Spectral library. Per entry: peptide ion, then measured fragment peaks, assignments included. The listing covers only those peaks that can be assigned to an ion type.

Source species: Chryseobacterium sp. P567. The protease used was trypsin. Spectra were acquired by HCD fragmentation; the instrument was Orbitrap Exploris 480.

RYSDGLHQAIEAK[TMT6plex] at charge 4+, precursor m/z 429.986
829.394, 27% "b7"; 801.401, 5% "a7"; 692.336, 54% "b6"; 664.342, 15% "a6"; 579.252, 7% "b5"
576.355, 28% "y3"; 558.345, 23% "y3-H2O"; 522.231, 13% "b4"; 514.749, 56% "b9 2+"; 506.241, 6% "b9-NH3 2+"
479.231, 92% "b8 2+"; 470.225, 6% "b8-H2O 2+"; 447.313, 73% "y2"; 415.201, 42% "b7 2+"; 376.276, 100% "y1"
266.125, 8% "internal HQ"; 230.170, 33% "cleaved tag"; 224.160, 6% "y2 2+"; 200.103, 4% "internal QA"; 110.071, 64% "imm. H"
Certainty: 99%

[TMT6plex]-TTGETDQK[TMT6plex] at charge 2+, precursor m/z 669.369
1007.520, 30% "y7"; 962.461, 16% "b7"; 906.473, 24% "y6"; 834.402, 90% "b6"; 720.409, 20% "y4"
660.363, 39% "p-H2O 2+"; 619.359, 12% "y3"; 618.327, 27% "b4"; 590.336, 8% "a4"; 504.334, 96% "y2"
489.290, 6% "b3"; 487.309, 17% "y2-NH3"; 486.324, 6% "y2-H2O"; 432.266, 17% "b2"; 404.271, 5% "a2"
376.276, 25% "y1"; 331.218, 30% "b1"; 303.222, 10% "a1"; 230.170, 100% "cleaved tag"
Certainty: 99%

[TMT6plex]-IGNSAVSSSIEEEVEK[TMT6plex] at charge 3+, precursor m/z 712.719
1145.639, 8% "b10"; 1032.551, 29% "b9"; 1014.540, 39% "b9-H2O"; 991.513, 29% "y6"; 973.501, 8% "y6-H2O"
945.518, 12% "b8"; 927.509, 9% "b8-H2O"; 862.470, 26% "y5"; 858.486, 19% "b7"; 844.460, 7% "y5-H2O"
771.455, 57% "b6"; 743.461, 7% "a6"; 733.428, 32% "y4"; 715.419, 8% "y4-H2O"; 672.388, 81% "b5"
644.393, 7% "a5"; 604.386, 52% "y3"; 601.351, 21% "b4"; 505.318, 100% "y2"; 487.307, 9% "y2-H2O"
376.276, 62% "y1"; 259.092, 18% "internal EE"; 243.134, 8% "internal IE"; 241.082, 17% "internal EE-H2O"; 230.170, 23% "cleaved tag"
201.123, 8% "internal SI"; 173.128, 8% "internal SI-CO"
Certainty: 99%

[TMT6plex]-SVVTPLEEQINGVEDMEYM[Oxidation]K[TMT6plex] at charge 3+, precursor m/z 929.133
1213.672, 17% "b9 isotope"; 1212.667, 17% "b9"; 1190.526, 13% "y7"; 1126.530, 19% "y7-CH4SO"; 1085.614, 17% "b8 isotope"
1084.612, 17% "b8"; 1061.483, 8% "y6"; 997.487, 11% "y6-CH4SO"; 955.566, 31% "b7"; 946.456, 9% "y5"
882.457, 10% "y5-CH4SO"; 826.523, 34% "b6"; 815.417, 10% "y4"; 751.419, 11% "y4-CH4SO"; 686.375, 17% "y3"
622.376, 19% "y3-CH4SO"; 616.387, 100% "b4"; 598.377, 15% "b4-H2O"; 597.289, 11% "internal PLEEQ"; 523.311, 16% "y2"
515.340, 34% "b3"; 469.230, 9% "internal PLEE"; 459.313, 13% "y2-CH4SO"; 416.271, 14% "b2"; 376.276, 33% "y1"
340.187, 21% "internal PLE"; 258.108, 10% "internal EQ"; 240.098, 13% "internal EQ-H2O"; 230.170, 25% "cleaved tag"; 172.072, 8% "internal NG"
136.076, 10% "imm. Y"
Certainty: 90%

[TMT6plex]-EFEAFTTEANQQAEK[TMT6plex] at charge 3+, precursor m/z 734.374
954.471, 19% "b6"; 853.428, 39% "b5"; 706.357, 57% "b4"; 704.418, 26% "y4"; 635.318, 26% "b3"
576.354, 69% "y3"; 505.317, 45% "y2"; 376.275, 93% "y1"; 331.216, 18% "a1"; 230.170, 100% "cleaved tag"
120.080, 91% "imm. F"
Certainty: 99%